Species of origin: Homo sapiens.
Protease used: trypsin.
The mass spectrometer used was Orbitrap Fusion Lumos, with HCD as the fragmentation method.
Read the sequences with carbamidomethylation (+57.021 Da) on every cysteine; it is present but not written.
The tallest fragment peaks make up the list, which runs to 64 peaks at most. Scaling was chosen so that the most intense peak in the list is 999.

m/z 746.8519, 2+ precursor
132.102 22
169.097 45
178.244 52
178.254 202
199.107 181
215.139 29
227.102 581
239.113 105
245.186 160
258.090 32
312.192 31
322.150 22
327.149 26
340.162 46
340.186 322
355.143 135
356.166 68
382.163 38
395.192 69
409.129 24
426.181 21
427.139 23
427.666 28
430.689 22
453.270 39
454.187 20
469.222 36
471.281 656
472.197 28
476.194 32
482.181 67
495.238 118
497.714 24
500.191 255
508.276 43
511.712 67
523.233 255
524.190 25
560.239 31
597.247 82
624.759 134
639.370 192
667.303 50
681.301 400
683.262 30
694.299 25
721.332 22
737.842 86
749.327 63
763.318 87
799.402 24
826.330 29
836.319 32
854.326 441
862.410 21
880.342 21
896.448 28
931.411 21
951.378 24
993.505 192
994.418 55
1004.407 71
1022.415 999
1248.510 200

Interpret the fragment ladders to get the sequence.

Precursor m/z 746.8519, charge 2+, neutral mass 1491.689 Da.

y-ion ladder, read starting at the C-terminus, from H2O plus a proton (19.018):
y1 132.102: +113.084 = L/I
y2 245.186: +113.084 = L/I
y4 471.281: +226.095 = maybe E + P; order not shown
y6 639.370: +168.089 = maybe A + P; order not shown
y7 799.402: +160.032 = C(+57.02)
y8 896.448: +97.046 = P
y9 993.505: +97.057 = P
Subtracting the last y ion from MH+: 499.19 = a stretch of undetermined residues

The b series goes from the N-terminus, and its starting value is a proton (1.007):
b2 239.113: +238.106 = maybe H + T; order not shown
b3 340.162: +101.049 = T
b4 500.191: +160.029 = C(+57.02)
b5 597.247: +97.056 = P
b6 694.299: +97.052 = P
b7 854.326: +160.027 = C(+57.02)
b8 951.378: +97.052 = P
b9 1022.415: +71.037 = A
b11 1248.510: +226.095 = maybe E + P; order not shown
End of the b ladder to MH+ - H2O: 226.18 = possibly L/I + L/I

So far the sequence reads <gap 238.106>TCPPCPA<gap 226.095>LL, with masses in place of the unread parts. L = Leu or Ile.

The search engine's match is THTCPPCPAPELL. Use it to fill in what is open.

The gap of 238.106 is TH, calculated 238.107.
The gap of 226.095 is PE, calculated 226.095.
Whole peptide: calculated 1491.685 Da, measured 1491.689.

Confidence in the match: confident
Labelled peaks: y1 at 132.102 | int(PA) at 169.097 | int(PE-CO) at 199.107 | int(PE) at 227.102 | b2 at 239.113 | y2 at 245.186 | int(CP) at 258.090 | b3-H2O at 322.150 | b3 at 340.162 | int(PEL) at 340.186 | int(CPP) at 355.143 | int(PAPE) at 395.192 | int(PCPA) at 426.181 | b7++ at 427.666 | y4-H2O at 453.270 | y4 at 471.281 | a4 at 472.197 | b8++ at 476.194 | b4-H2O at 482.181 | b4 at 500.191 | int(PAPEL) at 508.276 | b9++ at 511.712 | int(PPCPA) at 523.233 | b10++ at 560.239 | b5 at 597.247 | b11++ at 624.759 | y6 at 639.370 | b12++ at 681.301 | b6 at 694.299 | precursor-H2O++ at 737.842 | y7 at 799.402 | a7 at 826.330 | b7-H2O at 836.319 | b7 at 854.326 | y8 at 896.448 | b8 at 951.378 | y9 at 993.505 | a9 at 994.418 | b9-H2O at 1004.407 | b9 at 1022.415 | b11 at 1248.510